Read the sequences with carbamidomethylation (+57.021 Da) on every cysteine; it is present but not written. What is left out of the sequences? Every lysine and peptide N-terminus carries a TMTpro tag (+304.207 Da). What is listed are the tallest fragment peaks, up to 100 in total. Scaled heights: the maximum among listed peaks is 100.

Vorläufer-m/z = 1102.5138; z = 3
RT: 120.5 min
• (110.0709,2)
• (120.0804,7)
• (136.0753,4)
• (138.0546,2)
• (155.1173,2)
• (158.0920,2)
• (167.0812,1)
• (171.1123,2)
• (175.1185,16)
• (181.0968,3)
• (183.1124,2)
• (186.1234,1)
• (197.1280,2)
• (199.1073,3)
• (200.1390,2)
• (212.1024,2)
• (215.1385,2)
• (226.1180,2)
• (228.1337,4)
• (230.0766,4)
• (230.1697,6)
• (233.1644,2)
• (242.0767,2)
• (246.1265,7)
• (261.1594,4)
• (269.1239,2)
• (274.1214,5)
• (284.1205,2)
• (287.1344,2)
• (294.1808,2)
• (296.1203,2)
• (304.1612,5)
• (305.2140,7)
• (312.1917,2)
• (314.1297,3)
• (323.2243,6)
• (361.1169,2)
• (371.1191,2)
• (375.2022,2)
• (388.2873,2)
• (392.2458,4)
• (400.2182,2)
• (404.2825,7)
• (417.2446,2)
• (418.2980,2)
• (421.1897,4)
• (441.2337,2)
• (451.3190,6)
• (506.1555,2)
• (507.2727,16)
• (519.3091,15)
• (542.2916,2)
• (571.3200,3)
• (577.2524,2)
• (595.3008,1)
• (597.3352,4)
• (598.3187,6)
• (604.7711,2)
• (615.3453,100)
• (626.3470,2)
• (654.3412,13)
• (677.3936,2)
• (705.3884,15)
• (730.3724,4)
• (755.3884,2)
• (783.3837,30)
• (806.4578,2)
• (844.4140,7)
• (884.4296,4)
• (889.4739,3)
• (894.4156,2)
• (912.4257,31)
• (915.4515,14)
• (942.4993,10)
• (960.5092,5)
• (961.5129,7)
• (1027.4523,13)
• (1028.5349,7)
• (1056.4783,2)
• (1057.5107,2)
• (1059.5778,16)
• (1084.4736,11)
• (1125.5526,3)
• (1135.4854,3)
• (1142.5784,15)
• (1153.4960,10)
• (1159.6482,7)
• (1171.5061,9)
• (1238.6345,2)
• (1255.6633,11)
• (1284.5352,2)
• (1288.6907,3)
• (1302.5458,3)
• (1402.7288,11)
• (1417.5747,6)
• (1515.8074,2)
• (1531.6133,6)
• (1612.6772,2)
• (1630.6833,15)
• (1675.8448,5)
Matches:
#1 SDFEEN[+0.9840]GSMDNVCLFLNLANDPTIER (0.99)
Modifications: deamidation on N6 | Calculated monoisotopic mass: 3304.5189 Da | Error: +0.2 ppm | Cleavages seen: 24 of 25 | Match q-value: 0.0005 | Protein match: V-type proton ATPase subunit B, brain isoform (Atp6v1b2, P62814) | Residues: 246-271 | Stretches of unproven order: P22-T23
Fragment matches:
| m/z | ion |
|---|---|
| 120.0804 | Imm-F |
| 158.0920 | y1-NH3 |
| 171.1123 | int. PT-CO |
| 175.1185 | y1 |
| 181.0968 | int. PT-H2O |
| 197.1280 | int. TI-H2O |
| 199.1073 | int. PT |
| 200.1390 | int. LN-CO |
| 215.1385 | int. TI |
| 228.1337 | int. LN |
| 230.0766 | int. DN |
| 233.1644 | int. LF-CO |
| 246.1265 | int. CL-CO |
| 261.1594 | int. LF |
| 274.1214 | int. CL |
| 287.1344 | y2-NH3 |
| 294.1808 | int. PTI-H2O |
| 304.1612 | y2 |
| 305.2140 | intact tag |
| 312.1917 | int. PTI |
| 361.1169 | int. MDN |
| 375.2022 | int. FLN |
| 392.2458 | b1 |
| 400.2182 | y3-NH3 |
| 417.2446 | y3 |
| 421.1897 | int. CLF |
| 441.2337 | int. PTIE |
| 507.2727 | b2 |
| 597.3352 | y5-H2O |
| 598.3187 | y5-NH3 |
| 615.3453 | y5 |
| 626.3470 | a3 |
| 654.3412 | b3 |
| 730.3724 | y6 |
| 755.3884 | a4 |
| 783.3837 | b4 |
| 844.4140 | y7 |
| 884.4296 | a5 |
| 894.4156 | b5-H2O |
| 912.4257 | b5 |
| 915.4515 | y8 |
| 1027.4523 | b6 |
| 1028.5349 | y9 |
| 1056.4783 | a7 |
| 1084.4736 | b7 |
| 1125.5526 | y10-NH3 |
| 1142.5784 | y10 |
| 1153.4960 | b8-H2O |
| 1171.5061 | b8 |
| 1238.6345 | y11-NH3 |
| 1255.6633 | y11 |
| 1284.5352 | b9-H2O |
| 1302.5458 | b9 |
| 1402.7288 | y12 |
| 1417.5747 | b10 |
| 1515.8074 | y13 |
| 1531.6133 | b11 |
| 1612.6772 | b12-H2O |
| 1630.6833 | b12 |
| 1675.8448 | y14 |

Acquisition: The sample material stems from Mus musculus. The sample: material: chondrocytes; extract: total protein (unenriched); fraction: 06. Protease: trypsin. MS used: Orbitrap Fusion Lumos.